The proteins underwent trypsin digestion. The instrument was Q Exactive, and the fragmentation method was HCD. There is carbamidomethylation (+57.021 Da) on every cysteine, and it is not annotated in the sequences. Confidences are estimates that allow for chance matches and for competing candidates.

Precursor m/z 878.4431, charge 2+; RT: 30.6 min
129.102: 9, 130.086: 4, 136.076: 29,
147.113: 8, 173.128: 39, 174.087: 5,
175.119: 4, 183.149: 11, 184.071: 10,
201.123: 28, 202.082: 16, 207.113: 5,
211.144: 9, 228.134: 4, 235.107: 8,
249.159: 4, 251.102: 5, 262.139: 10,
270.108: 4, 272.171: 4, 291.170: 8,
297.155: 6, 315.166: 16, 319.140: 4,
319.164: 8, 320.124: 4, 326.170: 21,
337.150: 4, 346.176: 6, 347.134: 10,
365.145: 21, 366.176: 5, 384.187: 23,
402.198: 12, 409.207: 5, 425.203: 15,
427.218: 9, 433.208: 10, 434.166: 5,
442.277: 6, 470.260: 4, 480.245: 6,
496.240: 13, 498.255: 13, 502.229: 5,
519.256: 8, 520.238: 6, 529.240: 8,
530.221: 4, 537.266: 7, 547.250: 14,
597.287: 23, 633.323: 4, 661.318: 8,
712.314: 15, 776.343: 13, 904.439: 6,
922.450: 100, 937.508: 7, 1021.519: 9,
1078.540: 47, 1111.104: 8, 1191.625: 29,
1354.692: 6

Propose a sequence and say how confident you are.
1. SINSYIGVPIDTAYDK 0.99

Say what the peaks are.
129.102 (y1-H2O) | 130.086 (y1-NH3) | 136.076 (imm Y) | 147.113 (y1) | 173.128 (a2) | 174.087 (internal-NS-CO) | 183.149 (internal-PI-CO) | 184.071 (internal-NS-H2O) | 201.123 (b2) | 202.082 (internal-NS) | 207.113 (internal-AY-CO) | 211.144 (internal-PI) | 228.134 (internal-IN) | 235.107 (internal-AY) | 251.102 (internal-SY) | 262.139 (y2) | 297.155 (b3-H2O) | 315.166 (b3) | 326.170 (internal-PID) | 347.134 (internal-NSY-H2O) | 365.145 (internal-NSY) | 384.187 (b4-H2O) | 402.198 (b4) | 425.203 (y3) | 427.218 (internal-PIDT) | 496.240 (y4) | 498.255 (internal-PIDTA) | 547.250 (b5-H2O) | 597.287 (y5) | 661.318 (b6-NH3) | 712.314 (y6) | 904.439 (y8-H2O) | 922.450 (y8) | 1021.519 (y9) | 1078.540 (y10) | 1191.625 (y11) | 1354.692 (y12)

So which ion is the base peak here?
The ion observed at m/z 922.450 is y8. It represents the last 8 residues (PIDTAYDK), charge 1+.

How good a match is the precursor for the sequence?
With a calculated m/z of 878.4436, the error comes to -0.6 ppm.

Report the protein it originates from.
TolC family protein (Cthe_1765, A3DGA7, Acetivibrio thermocellus), residues 198 to 213.